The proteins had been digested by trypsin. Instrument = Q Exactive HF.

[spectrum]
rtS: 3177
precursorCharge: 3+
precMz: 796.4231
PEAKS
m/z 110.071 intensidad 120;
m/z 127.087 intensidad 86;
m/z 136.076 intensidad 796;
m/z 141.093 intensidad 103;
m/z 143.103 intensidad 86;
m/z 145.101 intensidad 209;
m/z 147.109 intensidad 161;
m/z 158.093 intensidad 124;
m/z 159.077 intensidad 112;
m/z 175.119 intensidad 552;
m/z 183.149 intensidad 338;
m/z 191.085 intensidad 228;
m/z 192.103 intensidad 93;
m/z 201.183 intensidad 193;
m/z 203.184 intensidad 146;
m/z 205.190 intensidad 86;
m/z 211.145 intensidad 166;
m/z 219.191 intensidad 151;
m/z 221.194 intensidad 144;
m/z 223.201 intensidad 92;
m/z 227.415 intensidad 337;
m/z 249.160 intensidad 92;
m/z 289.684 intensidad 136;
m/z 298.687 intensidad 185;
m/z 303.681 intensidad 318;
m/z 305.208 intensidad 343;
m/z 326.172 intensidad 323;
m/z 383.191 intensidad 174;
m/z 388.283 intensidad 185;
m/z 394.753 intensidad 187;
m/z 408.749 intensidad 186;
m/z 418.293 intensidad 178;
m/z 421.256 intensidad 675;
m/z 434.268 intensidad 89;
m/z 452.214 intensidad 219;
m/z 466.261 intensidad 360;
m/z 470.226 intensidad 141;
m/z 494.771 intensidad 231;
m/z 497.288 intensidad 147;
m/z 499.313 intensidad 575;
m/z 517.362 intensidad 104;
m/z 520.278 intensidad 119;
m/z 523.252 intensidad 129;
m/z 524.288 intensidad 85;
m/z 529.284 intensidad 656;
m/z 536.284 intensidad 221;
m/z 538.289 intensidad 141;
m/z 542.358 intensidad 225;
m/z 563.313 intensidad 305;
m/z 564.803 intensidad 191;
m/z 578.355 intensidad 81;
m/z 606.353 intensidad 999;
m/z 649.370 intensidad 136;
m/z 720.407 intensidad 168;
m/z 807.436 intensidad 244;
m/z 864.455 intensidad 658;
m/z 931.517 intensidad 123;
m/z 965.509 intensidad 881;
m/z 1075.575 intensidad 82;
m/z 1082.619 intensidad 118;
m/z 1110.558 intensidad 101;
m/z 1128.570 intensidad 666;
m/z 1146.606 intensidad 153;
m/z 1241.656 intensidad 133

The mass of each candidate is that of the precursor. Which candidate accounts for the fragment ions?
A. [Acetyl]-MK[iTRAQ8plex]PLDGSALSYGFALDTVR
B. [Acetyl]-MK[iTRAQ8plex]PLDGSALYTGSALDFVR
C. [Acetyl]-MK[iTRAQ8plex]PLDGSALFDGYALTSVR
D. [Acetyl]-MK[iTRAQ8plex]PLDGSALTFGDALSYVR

B
Ion matches (b and y): 12 for A, 19 for B, 12 for C and 13 for D.

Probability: 99%
What each peak is: imm(Y) (136.076), y1-NH3 (158.093), internal SA (159.077), y1 (175.119), internal PL-CO (183.149), internal PL (211.145), b2^2 (303.681), internal PLD (326.172), internal PLDG (383.191), b4^2 (408.749), y3 (421.256), b5^2 (466.261), internal PLDGS (470.226), b6^2 (494.771), b7-H2O^2 (529.284), y4 (536.284), b7^2 (538.289), b8-H2O^2 (564.803), a2 (578.355), b2 (606.353), y5 (649.370), y6 (720.407), y7 (807.436), y8 (864.455), b5 (931.517), y9 (965.509), b7 (1075.575), y10-H2O (1110.558), y10 (1128.570), b8 (1146.606), y11 (1241.656)